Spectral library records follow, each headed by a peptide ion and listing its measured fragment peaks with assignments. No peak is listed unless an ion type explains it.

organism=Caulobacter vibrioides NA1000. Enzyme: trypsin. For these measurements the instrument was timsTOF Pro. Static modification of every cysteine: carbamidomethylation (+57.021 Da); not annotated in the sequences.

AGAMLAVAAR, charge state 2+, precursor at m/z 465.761
859.474,137 [y9]
802.459,133 [y8]
731.423,354 [y7]
600.380,611 [y6]
487.297,1000 [y5]
470.267,43 [y5-17]
457.250,34 [prec-17^2]
416.258,318 [y4]
331.144,89 [b4]
313.184,90 [internal AVAA]
300.164,90 [y3-17]
284.195,34 [internal LAV]
Probability correct: 99%